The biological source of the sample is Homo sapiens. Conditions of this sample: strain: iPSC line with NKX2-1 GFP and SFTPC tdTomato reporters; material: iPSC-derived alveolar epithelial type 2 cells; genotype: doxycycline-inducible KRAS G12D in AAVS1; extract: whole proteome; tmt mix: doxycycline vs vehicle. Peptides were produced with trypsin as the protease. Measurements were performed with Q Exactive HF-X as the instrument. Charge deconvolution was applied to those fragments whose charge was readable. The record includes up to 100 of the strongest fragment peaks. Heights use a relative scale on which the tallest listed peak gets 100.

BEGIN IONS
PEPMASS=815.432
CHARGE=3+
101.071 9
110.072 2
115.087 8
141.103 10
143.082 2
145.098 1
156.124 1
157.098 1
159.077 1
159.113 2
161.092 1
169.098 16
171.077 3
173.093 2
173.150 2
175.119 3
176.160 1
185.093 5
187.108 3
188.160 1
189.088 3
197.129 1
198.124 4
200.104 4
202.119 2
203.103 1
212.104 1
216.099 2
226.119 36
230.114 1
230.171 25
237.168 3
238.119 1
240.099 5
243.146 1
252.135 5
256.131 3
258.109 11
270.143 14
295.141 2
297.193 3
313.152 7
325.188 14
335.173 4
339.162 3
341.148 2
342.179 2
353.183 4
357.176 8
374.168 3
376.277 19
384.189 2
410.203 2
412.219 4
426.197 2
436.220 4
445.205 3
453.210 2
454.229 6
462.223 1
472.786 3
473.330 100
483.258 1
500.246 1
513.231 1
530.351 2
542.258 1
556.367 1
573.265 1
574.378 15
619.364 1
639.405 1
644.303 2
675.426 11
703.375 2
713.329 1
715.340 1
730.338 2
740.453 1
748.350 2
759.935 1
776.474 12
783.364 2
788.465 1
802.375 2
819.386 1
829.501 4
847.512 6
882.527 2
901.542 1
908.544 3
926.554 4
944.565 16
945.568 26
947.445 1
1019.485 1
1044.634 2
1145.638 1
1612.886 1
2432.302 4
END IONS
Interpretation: STSVSSQAAQAASPQVPATTTPK(tmt) 0.99
Molecular formula: C100[13C]4H175N28[15N]O38; Theoretical neutral mass: 2443.2757 Da; Share of listed intensity explained: 77%; Cleavages seen: 12 of 22; From protein: Dystonin (DST, Q03001); Location: 7420-7442; Species: Homo sapiens; Measured neutral mass: 2443.274 Da
Fragment annotation:
- 101.071: imm(Q)
- 115.087: internal AA-28
- 141.103: internal PA-28
- 143.082: internal AA
- 145.098: internal AT-28
- 157.098: internal SP-28
- 159.077: internal AS
- 159.113: internal SV-28
- 161.092: a2
- 169.098: internal PA
- 171.077: b2-18
- 173.093: internal AT
- 185.093: internal SP
- 187.108: internal SV
- 189.088: b2
- 197.129: internal VP
- 198.124: internal PQ-28
- 200.104: internal QA
- 203.103: internal TT
- 212.104: internal AAS-18
- 216.099: internal SQ
- 226.119: internal PQ
- 230.114: internal AAS
- 230.171: cleaved tag
- 237.168: y2(2+)
- 238.119: internal ASP-18
- 252.135: internal PAT-18
- 256.131: internal ASP
- 258.109: b3-18
- 270.143: internal PAT
- 295.141: internal SPQ-18
- 313.152: internal SPQ
- 325.188: internal PQV
- 342.179: internal AAQA
- 357.176: b4-18
- 374.168: internal SSQA
- 376.277: y1
- 384.189: internal ASPQ
- 412.219: internal SPQV
- 462.223: b5
- 472.786: y7(2+)
- 473.330: y2
- 556.367: y3-18
- 574.378: y3
- 675.426: y4
- 730.338: b8-18
- 748.350: b8
- 776.474: y5
- 819.386: b9
- 829.501: y6-18
- 847.512: y6
- 926.554: y7-18
- 944.565: y7
- 947.445: b10